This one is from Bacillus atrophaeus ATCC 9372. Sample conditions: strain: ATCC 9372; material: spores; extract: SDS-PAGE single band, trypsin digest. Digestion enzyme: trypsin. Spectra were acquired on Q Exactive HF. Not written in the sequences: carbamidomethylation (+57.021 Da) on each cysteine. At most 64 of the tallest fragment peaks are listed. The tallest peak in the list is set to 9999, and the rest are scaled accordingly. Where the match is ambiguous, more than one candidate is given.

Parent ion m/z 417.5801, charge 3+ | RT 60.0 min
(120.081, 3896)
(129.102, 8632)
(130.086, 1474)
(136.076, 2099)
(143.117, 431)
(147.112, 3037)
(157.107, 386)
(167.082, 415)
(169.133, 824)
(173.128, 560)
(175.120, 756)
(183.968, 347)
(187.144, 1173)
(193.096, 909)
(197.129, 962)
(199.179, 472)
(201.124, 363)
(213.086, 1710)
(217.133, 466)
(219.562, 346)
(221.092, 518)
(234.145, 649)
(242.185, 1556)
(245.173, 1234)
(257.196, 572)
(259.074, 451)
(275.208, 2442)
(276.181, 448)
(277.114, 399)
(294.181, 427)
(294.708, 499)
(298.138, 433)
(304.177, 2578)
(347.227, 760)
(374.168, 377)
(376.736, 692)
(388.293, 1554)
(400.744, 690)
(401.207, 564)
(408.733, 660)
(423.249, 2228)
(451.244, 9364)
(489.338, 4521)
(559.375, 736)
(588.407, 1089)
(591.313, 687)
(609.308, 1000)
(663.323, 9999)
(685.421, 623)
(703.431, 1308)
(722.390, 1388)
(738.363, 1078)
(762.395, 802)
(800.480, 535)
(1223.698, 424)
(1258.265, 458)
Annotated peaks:
- 147.112: y1
- 275.208: y2
- 388.293: y3
- 489.338: y4
- 245.173: y4++
- 588.407: y5
- 294.708: y5++
- 703.431: y6
- 800.480: y7
- 400.744: y7++
- 304.177: b2
- 451.244: b3
- 663.323: b5
- 762.395: b6
- 129.102: y1-H2O
- 130.086: y1-NH3
- 257.196: y2-H2O
- 685.421: y6-H2O
- 276.181: a2
- 423.249: a3
- 173.128: int(VT-CO)
- 201.124: int(VT)
- 213.086: int(PD)
- 242.185: int(LK)
- 120.081: imm F
Ranking:
- RFFPDVTLKK, near certain, 99%
Modified residues: none
Elemental formula: C60H95N15O14
Bonds covered: 8 of 9
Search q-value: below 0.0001
Organism: Bacillus atrophaeus
Order taken from the database: R1-F2